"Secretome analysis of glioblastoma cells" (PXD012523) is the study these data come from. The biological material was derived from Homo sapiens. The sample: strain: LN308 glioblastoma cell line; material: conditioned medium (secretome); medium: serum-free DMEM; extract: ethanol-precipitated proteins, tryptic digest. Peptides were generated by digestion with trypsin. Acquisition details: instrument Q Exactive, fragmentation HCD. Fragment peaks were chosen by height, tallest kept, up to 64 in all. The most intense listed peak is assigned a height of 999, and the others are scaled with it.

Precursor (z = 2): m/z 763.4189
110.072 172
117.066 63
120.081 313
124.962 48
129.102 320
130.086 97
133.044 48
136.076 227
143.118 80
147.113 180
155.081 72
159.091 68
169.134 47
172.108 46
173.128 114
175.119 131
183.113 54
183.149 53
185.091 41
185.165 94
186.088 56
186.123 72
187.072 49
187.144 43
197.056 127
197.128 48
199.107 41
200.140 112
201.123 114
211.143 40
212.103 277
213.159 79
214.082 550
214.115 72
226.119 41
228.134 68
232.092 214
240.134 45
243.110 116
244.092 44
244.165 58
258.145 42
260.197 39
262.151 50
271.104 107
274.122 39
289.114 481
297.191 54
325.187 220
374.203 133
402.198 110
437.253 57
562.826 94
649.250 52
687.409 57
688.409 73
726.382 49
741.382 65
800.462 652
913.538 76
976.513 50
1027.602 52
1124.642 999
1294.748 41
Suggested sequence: [Carbamidomethyl]-SSGLPNIPVQTISR
Posterior probability: 70%
Alternatives: other - 30%
Measured neutral mass: 1524.823 Da
Fragment ions:
110.072 172 n/a
117.066 63 a(1)
120.081 313 n/a
124.962 48 n/a
129.102 320 n/a
130.086 97 n/a
133.044 48 n/a
136.076 227 n/a
143.118 80 n/a
147.113 180 n/a
155.081 72 n/a
159.091 68 n/a
169.134 47 int(PV-CO)
172.108 46 n/a
173.128 114 int(IS-CO)
175.119 131 y(1)
183.113 54 int(IS-H2O)
183.149 53 int(LP-CO)
185.091 41 n/a
185.165 94 n/a
186.088 56 n/a
186.123 72 n/a
187.072 49 n/a
187.144 43 n/a
197.056 127 n/a
197.128 48 int(PV)
199.107 41 n/a
200.140 112 int(NI-CO)
201.123 114 int(IS)
211.143 40 int(LP)
212.103 277 int(PN)
213.159 79 n/a
214.082 550 b(2)-H2O
214.115 72 n/a
226.119 41 n/a
228.134 68 int(NI)
232.092 214 b(2)
240.134 45 int(SGL-H2O)
243.110 116 n/a
244.092 44 n/a
244.165 58 n/a
258.145 42 int(SGL)
260.197 39 n/a
262.151 50 y(2)
271.104 107 b(3)-H2O
274.122 39 n/a
289.114 481 b(3)
297.191 54 n/a
325.187 220 int(LPN)
374.203 133 a(4)
402.198 110 b(4)
437.253 57 n/a
562.826 94 y(10)²⁺
649.250 52 n/a
687.409 57 n/a
688.409 73 n/a
726.382 49 b(7)
741.382 65 n/a
800.462 652 y(7)
913.538 76 y(8)
976.513 50 n/a
1027.602 52 n/a
1124.642 999 y(10)
1294.748 41 y(12)